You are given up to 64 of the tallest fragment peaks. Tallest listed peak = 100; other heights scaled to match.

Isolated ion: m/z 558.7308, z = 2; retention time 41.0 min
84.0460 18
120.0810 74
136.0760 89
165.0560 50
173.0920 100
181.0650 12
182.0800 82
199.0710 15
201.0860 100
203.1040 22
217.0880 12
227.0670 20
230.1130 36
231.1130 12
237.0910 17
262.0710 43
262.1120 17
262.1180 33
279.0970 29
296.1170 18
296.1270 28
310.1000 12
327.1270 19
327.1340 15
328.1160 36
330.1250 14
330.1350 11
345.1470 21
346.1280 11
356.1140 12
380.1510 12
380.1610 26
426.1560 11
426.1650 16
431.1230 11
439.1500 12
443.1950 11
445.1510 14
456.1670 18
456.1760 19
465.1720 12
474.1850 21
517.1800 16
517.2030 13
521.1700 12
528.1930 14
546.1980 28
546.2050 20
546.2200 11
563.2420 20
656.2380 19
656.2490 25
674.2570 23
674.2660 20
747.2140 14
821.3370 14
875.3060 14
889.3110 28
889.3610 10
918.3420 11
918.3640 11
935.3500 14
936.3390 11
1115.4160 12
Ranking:
#1 AEEDTQFNY - 99%
PTMs: none
Molecular formula: C48H65N11O20
Calculated mass: 1115.4407 Da
Precursor error: +5.6 ppm
Matched intensity: 54%
Source protein: Structural maintenance of chromosomes protein 1A (SMC1A, Q14683)
Measured neutral mass: 1115.447 Da
Stretches of unproven order: A1-E2
Matched peaks: 182.0800 -> y1 +Y, 296.1270 -> y2 +N, 443.1950 -> y3 +F, 201.0860 -> b2 +AE, 330.1250 -> b3 +E, 445.1510 -> b4 +D, 546.2050 -> b5 +T, 674.2660 -> b6 +Q, 821.3370 -> b7 +F, 279.0970 -> y2-NH3, 426.1650 -> y3-NH3, 528.1930 -> b5-H2O, 656.2490 -> b6-H2O, 918.3420 -> b8-NH3, 173.0920 -> a2, 230.1130 -> int TQ, 262.1180 -> int FN, 328.1160 -> int EDT-H2O, 346.1280 -> int EDT, 474.1850 -> int EDTQ, 84.0460 -> E-H2O immonium, 120.0810 -> F immonium, 136.0760 -> Y immonium

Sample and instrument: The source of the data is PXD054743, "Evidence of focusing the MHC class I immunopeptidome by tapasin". This sample is of Homo sapiens origin. Experimental condition: strain: LCL 721.220; material: B-lymphoblast cell line; genotype: HLA-B*44:05 W147A mutant with tapasin; extract: MHC class I immunoaffinity purified peptides, acid eluted; fraction: 1. There was no protease digestion in this experiment. Data acquired on TripleTOF 5600.